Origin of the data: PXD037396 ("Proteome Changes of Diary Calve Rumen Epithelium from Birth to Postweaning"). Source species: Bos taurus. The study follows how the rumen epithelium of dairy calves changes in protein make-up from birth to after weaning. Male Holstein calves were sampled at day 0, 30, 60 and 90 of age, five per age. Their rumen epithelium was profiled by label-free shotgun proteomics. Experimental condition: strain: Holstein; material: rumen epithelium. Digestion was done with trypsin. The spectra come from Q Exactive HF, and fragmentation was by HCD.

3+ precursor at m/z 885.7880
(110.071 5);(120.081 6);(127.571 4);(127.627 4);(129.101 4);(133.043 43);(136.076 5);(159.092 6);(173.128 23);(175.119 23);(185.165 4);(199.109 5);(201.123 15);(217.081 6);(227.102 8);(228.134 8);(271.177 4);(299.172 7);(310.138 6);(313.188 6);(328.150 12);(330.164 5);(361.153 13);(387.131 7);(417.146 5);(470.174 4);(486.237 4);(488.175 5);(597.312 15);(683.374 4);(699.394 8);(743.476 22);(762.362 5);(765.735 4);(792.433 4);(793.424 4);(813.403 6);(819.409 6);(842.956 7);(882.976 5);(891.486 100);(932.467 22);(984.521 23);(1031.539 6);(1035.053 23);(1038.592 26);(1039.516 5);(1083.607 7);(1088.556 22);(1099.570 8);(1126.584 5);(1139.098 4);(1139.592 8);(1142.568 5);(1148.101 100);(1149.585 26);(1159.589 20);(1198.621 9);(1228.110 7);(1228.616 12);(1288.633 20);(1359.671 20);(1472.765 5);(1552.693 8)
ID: SLC(cam)PETWPTWTGRPQDGVTVLVR (prob. 99%)
Modifications: carbamidomethylation on C3
Chemical formula: C118H183N33O35S
Mass error: +5.5 ppm
Intensity explained: 61%
Backbone bonds with an ion: 12 of 22
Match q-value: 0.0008
Protein: Unconventional myosin-Ic (MYO1C, Q27966)
Position in protein: 677-699
Taxon: Bos taurus
Neutral mass: 2654.342 Da
Assignments:
(110.071 5) [unassigned];(120.081 6) [unassigned];(127.571 4) [unassigned];(127.627 4) [unassigned];(129.101 4) [unassigned];(133.043 43) [imm C(cam)];(136.076 5) [unassigned];(159.092 6) [imm W];(173.128 23) [a(2)];(175.119 23) [y(1)];(185.165 4) [unassigned];(199.109 5) [PT internal];(201.123 15) [b(2)];(217.081 6) [unassigned];(227.102 8) [PE internal];(228.134 8) [unassigned];(271.177 4) [unassigned];(299.172 7) [unassigned];(310.138 6) [PET-H2O internal];(313.188 6) [unassigned];(328.150 12) [PET internal];(330.164 5) [unassigned];(361.153 13) [b(3)];(387.131 7) [C(cam)PE internal];(417.146 5) [unassigned];(470.174 4) [unassigned];(486.237 4) [TWPT internal];(488.175 5) [unassigned];(597.312 15) [unassigned];(683.374 4) [unassigned];(699.394 8) [y(13)++];(743.476 22) [y(7)];(762.362 5) [unassigned];(765.735 4) [y(20)+++];(792.433 4) [y(14)++];(793.424 4) [unassigned];(813.403 6) [unassigned];(819.409 6) [unassigned];(842.956 7) [y(15)++];(882.976 5) [y(16)-NH3++];(891.486 100) [y(16)++];(932.467 22) [unassigned];(984.521 23) [y(17)++];(1031.539 6) [unassigned];(1035.053 23) [y(18)++];(1038.592 26) [unassigned];(1039.516 5) [unassigned];(1083.607 7) [y(10)];(1088.556 22) [unassigned];(1099.570 8) [y(19)++];(1126.584 5) [unassigned];(1139.098 4) [y(20)-H2O++];(1139.592 8) [y(20)-NH3++];(1142.568 5) [unassigned];(1148.101 100) [y(20)++];(1149.585 26) [unassigned];(1159.589 20) [unassigned];(1198.621 9) [unassigned];(1228.110 7) [y(21)++];(1228.616 12) [y(21)++ isotope];(1288.633 20) [unassigned];(1359.671 20) [unassigned];(1472.765 5) [unassigned];(1552.693 8) [unassigned]